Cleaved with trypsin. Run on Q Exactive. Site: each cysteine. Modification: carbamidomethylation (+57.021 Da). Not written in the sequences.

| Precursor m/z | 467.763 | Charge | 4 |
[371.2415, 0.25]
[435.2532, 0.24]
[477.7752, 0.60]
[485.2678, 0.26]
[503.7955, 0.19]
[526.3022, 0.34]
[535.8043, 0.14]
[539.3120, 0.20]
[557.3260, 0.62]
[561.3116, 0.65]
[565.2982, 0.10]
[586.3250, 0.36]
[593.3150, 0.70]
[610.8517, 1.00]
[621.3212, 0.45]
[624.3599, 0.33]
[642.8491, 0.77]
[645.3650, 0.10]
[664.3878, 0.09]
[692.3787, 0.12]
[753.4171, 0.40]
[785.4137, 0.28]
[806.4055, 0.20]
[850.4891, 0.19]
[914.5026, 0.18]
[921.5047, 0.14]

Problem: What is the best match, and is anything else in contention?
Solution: AVKGEVVDRPPVWLM(+15.99)R [99%]

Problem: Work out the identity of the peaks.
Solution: y3-CH4SO (371.2415), b9++ (477.7752), b5 (485.2678), b10++ (526.3022), y8++ (535.8043), y9-CH4SO++ (561.3116), b15+++ (565.2982), y9++ (593.3150), y10-CH4SO++ (610.8517), y4 (621.3212), b12++ (624.3599), y10++ (642.8491), y11++ (692.3787), y13-CH4SO++ (753.4171), y13++ (785.4137), y7 (914.5026)

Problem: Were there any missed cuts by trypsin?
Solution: n = 1; after K3.

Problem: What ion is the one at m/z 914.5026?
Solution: The signal at m/z 914.5026 is annotated y7: the last 7 residues (PPVWLMR), charge 1+.

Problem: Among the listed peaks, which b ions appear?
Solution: b5, b9, b10, b12 and b15.

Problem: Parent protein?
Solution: Uroporphyrinogen decarboxylase 2, chloroplastic (HEME2, O22886), residues 59 to 74; number of other genes with the same peptide: 3.